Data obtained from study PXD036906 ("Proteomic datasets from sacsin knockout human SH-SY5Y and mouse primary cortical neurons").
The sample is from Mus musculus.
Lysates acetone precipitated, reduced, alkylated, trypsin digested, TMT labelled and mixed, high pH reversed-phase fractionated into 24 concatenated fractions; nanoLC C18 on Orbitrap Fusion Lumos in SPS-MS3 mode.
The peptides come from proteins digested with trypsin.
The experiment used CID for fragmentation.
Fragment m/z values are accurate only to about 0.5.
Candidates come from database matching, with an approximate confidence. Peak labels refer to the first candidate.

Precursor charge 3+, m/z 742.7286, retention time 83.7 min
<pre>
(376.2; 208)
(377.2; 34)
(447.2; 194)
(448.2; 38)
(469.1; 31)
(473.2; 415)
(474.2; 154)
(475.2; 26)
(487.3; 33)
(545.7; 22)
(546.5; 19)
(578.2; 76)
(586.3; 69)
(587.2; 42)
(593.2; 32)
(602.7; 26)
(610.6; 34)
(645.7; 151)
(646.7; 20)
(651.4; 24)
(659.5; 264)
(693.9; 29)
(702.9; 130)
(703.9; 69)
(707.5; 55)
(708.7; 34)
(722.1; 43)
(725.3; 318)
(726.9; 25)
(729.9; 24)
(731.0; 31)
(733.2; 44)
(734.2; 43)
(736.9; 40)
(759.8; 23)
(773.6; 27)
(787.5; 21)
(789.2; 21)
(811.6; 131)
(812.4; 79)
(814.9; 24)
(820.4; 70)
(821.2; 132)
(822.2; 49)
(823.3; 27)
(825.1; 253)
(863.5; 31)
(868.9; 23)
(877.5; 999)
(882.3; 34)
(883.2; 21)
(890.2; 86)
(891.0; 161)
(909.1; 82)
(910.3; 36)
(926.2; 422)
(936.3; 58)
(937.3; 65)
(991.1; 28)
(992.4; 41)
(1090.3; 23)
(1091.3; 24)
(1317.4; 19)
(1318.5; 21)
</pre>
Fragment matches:
m/z 376.2: y1 +K[TMT6plex]
m/z 447.2: y2 +A
m/z 578.2: y3 +M
m/z 759.8: y12(2+)
m/z 593.2: b3 +[TMT6plex]-YSI
m/z 545.7: b8(2+)
m/z 602.7: b9(2+) +N
m/z 1317.4: b10 +I
m/z 659.5: b10(2+)
m/z 702.9: b11(2+) +S
m/z 825.1: b13(2+) +DE
m/z 890.2: b14(2+) +M
m/z 926.2: b15(2+) +A
m/z 909.1: y6 or y15-NH3(2+)
m/z 377.2: y1 13C
m/z 448.2: y2 13C
Best hit: [TMT6plex]-YSIDPSVVNISDEMAK[TMT6plex]
Confidence: 99%
Lower-ranked matches: n/a
Formula: C92[13C]8H162N20[15N]2O32S
Monoisotopic mass: 2225.1655 Da
Mass error: -0.7 ppm
Matched intensity: 33%
Bond coverage: 9 of 15
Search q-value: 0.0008
Source protein: Sodium bicarbonate cotransporter 3 (Slc4a7, Q8BTY2)
Protein positions: 971-986
Protein's organism: Mus musculus
Precursor neutral mass: 2225.164 Da